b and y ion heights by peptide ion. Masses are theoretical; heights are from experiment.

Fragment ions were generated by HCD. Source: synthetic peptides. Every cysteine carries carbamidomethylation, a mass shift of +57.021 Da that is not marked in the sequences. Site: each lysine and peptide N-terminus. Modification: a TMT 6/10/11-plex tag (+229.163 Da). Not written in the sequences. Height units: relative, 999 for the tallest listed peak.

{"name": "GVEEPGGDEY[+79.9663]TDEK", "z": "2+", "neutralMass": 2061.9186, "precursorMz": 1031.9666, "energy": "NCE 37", "mz_values": [287.192, 376.276, 386.260, 505.318, 515.303, 620.345, 644.345, 710.298, 721.393, 741.398, 798.419, 855.441, 964.423, 970.468, 1093.465, 1099.510, 1208.492, 1265.514, 1342.540, 1419.588, 1558.615, 1687.657], "intensity_values": [330, 420, 380, 789, 709, 120, 999, 60, 120, 60, 70, 50, 70, 280, 90, 60, 20, 60, 20, 250, 70, 40], "ion": ["b(1)+", "y(1)+", "b(2)+", "y(2)+", "b(3)+", "y(3)+", "b(4)+", "y(10)++", "y(4)+", "b(5)+", "b(6)+", "b(7)+", "y(5)+", "b(8)+", "y(6)+", "b(9)+", "y(7)+", "y(8)+", "b(10)+", "y(10)+", "b(12)+", "b(13)+"]}

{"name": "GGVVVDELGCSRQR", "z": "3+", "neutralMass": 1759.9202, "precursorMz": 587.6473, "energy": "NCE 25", "mz_values": [175.119, 273.659, 303.178, 382.185, 438.727, 443.282, 503.248, 542.350, 546.311, 641.418, 729.882, 737.875, 756.445, 763.363, 793.912, 885.488, 998.572], "intensity_values": [130, 20, 50, 20, 420, 70, 999, 180, 20, 80, 90, 20, 629, 20, 170, 350, 30], "ion": ["y(1)+", "y(4)++", "y(2)+", "y(6)++", "y(7)++", "b(3)+", "y(8)++", "b(4)+", "y(4)+", "b(5)+", "b(12)++", "y(13)++", "b(6)+", "y(6)+", "b(13)++", "b(7)+", "b(8)+"]}

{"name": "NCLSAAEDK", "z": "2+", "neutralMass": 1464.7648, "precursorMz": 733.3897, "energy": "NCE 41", "mz_values": [344.213, 376.276, 491.303, 504.244, 617.328, 620.345, 691.382, 704.360, 762.419, 775.397, 846.434, 849.452, 962.536, 975.477, 1090.504, 1122.566], "intensity_values": [400, 999, 240, 579, 360, 190, 270, 490, 210, 310, 250, 360, 110, 160, 290, 120], "ion": ["b(1)+", "y(1)+", "y(2)+", "b(2)+", "b(3)+", "y(3)+", "y(4)+", "b(4)+", "y(5)+", "b(5)+", "b(6)+", "y(6)+", "y(7)+", "b(7)+", "b(8)+", "y(8)+"]}

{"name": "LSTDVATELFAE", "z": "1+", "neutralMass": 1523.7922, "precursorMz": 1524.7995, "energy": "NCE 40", "mz_values": [343.254, 430.286, 531.334, 646.361, 745.429, 816.466, 917.514, 1046.557], "intensity_values": [240, 140, 60, 999, 170, 160, 50, 50], "ion": ["b(1)+", "b(2)+", "b(3)+", "b(4)+", "b(5)+", "b(6)+", "b(7)+", "b(8)+"]}

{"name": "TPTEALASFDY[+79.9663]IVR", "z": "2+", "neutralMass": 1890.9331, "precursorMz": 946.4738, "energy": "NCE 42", "mz_values": [175.119, 274.187, 331.218, 387.271, 529.318, 630.301, 658.361, 729.398, 745.328, 842.482, 892.396, 913.519, 979.428, 1000.551, 1050.466, 1163.550, 1234.587, 1262.647, 1561.730], "intensity_values": [909, 200, 999, 110, 110, 719, 420, 500, 90, 260, 90, 150, 190, 80, 190, 110, 120, 120, 120], "ion": ["y(1)+", "y(2)+", "b(1)+", "y(3)+", "b(3)+", "y(4)+", "b(4)+", "b(5)+", "y(5)+", "b(6)+", "y(6)+", "b(7)+", "y(7)+", "b(8)+", "y(8)+", "y(9)+", "y(10)+", "b(10)+", "y(13)+"]}

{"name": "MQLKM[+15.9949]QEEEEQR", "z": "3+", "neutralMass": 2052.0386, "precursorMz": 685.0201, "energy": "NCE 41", "mz_values": [175.119, 303.178, 361.211, 432.220, 480.309, 489.269, 553.827, 561.263, 602.353, 617.856, 682.378, 690.305, 746.899, 811.420, 819.348, 875.941, 939.971, 947.406, 959.611], "intensity_values": [709, 999, 450, 250, 450, 549, 40, 270, 270, 30, 20, 230, 30, 20, 120, 20, 10, 120, 20], "ion": ["y(1)+", "y(2)+", "b(1)+", "y(3)+", "b(4)++", "b(2)+", "b(5)++", "y(4)+", "b(3)+", "b(6)++", "b(7)++", "y(5)+", "b(8)++", "b(9)++", "y(6)+", "b(10)++", "b(11)++", "y(7)+", "b(4)+"]}

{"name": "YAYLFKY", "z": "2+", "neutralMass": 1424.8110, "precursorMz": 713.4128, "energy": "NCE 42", "mz_values": [393.234, 464.271, 539.339, 627.334, 686.407, 740.418, 799.492, 887.486, 962.555, 1033.592], "intensity_values": [859, 949, 220, 999, 340, 420, 200, 140, 190, 130], "ion": ["b(1)+", "b(2)+", "y(2)+", "b(3)+", "y(3)+", "b(4)+", "y(4)+", "b(5)+", "y(5)+", "y(6)+"]}